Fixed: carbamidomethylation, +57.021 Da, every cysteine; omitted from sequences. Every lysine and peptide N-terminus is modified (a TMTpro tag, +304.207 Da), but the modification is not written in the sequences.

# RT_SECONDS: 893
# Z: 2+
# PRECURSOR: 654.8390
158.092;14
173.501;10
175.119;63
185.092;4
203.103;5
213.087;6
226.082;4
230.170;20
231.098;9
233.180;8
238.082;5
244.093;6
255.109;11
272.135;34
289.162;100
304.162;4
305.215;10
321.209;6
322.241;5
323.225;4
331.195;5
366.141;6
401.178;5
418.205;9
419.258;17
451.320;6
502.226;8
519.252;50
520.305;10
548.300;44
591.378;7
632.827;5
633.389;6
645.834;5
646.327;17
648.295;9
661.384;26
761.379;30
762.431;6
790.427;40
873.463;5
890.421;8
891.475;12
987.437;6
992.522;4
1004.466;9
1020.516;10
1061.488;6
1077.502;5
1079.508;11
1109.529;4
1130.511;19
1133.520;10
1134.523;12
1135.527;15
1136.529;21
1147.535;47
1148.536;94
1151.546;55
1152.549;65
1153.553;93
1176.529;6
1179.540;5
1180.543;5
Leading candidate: NELETENR
Confidence: 99%
Other candidates: none
Formula: C47[13C]7H90N14[15N]2O21 | Calculated mass: 1307.6642 Da | Precursor mass error: -0.6 ppm | Intensity explained: 49% | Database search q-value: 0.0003 | Precursor neutral mass: 1307.663 Da
Annotated peaks: 158.092 y1-NH3, 175.119 y1, 203.103 internal-ET-CO, 213.087 internal-ET-H2O, 226.082 internal-EN-H2O, 231.098 internal-ET, 244.093 internal-EN, 272.135 y2-NH3, 289.162 y2, 305.215 intact tag, 401.178 y3-NH3, 418.205 y3, 419.258 b1, 502.226 y4-NH3, 519.252 y4, 520.305 a2, 548.300 b2, 633.389 a3, 645.834 precursor-H2O++, 646.327 precursor-NH3++, 648.295 y5, 661.384 b3, 761.379 y6, 762.431 a4, 790.427 b4, 873.463 b5-H2O, 890.421 y7, 891.475 b5, 992.522 a6, 1020.516 b6

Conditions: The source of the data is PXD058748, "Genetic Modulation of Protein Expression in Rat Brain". Species of origin: Rattus norvegicus. Sample conditions: material: whole brain. The sample was digested using trypsin. Setup: Orbitrap Fusion, HCD.